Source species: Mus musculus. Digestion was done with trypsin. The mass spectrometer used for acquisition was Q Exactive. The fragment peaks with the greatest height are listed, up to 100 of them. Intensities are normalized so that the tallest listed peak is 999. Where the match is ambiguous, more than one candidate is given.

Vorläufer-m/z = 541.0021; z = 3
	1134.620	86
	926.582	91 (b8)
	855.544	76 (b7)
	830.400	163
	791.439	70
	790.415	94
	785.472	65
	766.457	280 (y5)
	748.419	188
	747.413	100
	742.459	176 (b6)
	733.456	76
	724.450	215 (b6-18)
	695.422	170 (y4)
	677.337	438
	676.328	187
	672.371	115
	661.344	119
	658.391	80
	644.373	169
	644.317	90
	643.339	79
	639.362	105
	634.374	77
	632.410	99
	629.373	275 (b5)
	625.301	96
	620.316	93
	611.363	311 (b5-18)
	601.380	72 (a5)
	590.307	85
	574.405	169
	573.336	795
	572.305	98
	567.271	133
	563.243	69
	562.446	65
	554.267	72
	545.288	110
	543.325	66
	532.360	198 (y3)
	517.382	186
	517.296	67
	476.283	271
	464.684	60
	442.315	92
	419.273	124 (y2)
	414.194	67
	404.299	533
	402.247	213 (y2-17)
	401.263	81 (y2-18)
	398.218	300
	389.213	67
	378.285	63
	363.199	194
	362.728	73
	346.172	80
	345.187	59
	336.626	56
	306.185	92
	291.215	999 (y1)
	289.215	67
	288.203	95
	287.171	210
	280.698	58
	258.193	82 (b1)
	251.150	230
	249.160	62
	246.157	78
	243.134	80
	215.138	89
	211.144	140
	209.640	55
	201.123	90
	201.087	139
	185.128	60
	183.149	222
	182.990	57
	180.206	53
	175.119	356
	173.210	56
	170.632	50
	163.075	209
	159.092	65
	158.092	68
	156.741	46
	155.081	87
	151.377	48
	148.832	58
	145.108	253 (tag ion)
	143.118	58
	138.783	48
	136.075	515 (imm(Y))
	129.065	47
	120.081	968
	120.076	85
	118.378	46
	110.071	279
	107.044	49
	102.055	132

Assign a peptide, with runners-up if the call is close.
- [+144.1021]-LVGQSIIAYLQK[+144.1021] (99%)

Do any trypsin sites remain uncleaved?
Count: 0.